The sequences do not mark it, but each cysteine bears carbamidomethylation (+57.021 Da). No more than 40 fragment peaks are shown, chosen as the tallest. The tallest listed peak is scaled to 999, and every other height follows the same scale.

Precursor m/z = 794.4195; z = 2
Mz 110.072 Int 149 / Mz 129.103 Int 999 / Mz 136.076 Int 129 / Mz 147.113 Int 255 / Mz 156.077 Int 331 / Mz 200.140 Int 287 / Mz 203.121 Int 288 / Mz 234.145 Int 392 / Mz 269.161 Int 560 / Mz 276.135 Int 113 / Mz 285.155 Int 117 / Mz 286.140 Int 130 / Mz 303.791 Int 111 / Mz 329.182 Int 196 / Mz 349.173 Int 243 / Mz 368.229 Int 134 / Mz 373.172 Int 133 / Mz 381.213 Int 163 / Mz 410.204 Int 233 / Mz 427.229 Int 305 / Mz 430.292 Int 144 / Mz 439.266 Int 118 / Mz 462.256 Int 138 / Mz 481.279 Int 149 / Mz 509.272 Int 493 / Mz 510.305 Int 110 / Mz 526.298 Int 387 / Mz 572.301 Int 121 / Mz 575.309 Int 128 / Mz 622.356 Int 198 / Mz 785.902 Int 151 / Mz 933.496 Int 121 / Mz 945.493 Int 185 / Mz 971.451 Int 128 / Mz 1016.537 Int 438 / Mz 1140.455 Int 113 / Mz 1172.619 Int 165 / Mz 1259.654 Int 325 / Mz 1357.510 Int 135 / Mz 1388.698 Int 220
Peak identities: y1 = 147.113; y2 = 234.145; y3 = 349.173; y4 = 462.256; y9 = 945.493; y10 = 1016.537; y12 = 1172.619; y13 = 1259.654; y14 = 1388.698; b2 = 200.140; b3 = 329.182; b6 = 572.301; y1-H2O = 129.103; precursor-NH3++ = 785.902; int. VAN = 285.155; int. ESGV = 373.172
Best match: AKESGVANAANLIDSK
ID confidence: almost certain
Modifications: none
Chemical formula: C66H114N20O25
Precursor mass error: -1.2 ppm
Explained intensity: 47%
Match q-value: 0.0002
Protein match: Uncharacterized protein LOC116303982 (LOC116303982, A0A6P8IRA4)
Protein positions: 101-116
Order taken from the database: A1-K2, G5-V6, N8-L12

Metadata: Material from Actinia fragacea was analysed. Protein digestion was performed with trypsin. Mass spectrometer: Q Exactive HF. Fragmentation method: HCD.